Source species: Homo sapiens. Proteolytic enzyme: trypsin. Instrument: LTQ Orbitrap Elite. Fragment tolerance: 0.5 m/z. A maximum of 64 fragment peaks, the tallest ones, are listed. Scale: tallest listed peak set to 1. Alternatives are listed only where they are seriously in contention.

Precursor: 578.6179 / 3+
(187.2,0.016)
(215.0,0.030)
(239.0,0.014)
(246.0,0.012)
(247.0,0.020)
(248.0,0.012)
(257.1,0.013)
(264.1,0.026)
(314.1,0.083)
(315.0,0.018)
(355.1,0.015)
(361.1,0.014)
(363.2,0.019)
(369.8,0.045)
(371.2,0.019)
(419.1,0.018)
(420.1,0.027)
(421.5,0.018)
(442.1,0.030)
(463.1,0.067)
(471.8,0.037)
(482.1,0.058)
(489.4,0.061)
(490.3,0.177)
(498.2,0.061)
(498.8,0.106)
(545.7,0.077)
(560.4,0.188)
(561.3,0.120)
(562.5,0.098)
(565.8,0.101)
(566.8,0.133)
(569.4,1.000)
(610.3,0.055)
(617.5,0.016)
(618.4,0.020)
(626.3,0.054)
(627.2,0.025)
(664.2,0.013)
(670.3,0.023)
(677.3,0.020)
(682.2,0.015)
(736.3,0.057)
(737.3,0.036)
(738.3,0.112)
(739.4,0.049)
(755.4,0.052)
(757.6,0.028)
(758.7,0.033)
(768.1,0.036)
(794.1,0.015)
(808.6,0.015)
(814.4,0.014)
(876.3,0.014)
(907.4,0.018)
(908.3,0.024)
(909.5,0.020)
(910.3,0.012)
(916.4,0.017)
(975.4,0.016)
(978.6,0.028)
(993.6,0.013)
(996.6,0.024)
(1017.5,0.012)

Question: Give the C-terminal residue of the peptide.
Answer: Lysine, i.e. K.

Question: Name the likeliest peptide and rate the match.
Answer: AQGPQQQPGSEGPSYAK(+4.03) (secure, 99%)

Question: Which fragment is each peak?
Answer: 314.1: y6++, 482.1: b5, 498.8: y10++, 569.4: y5, 610.3: b6, 626.3: y6, 627.2: y6 isotope, 738.3: b7, 755.4: y7, 768.1: y15++

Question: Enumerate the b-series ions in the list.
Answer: b5, b6 and b7.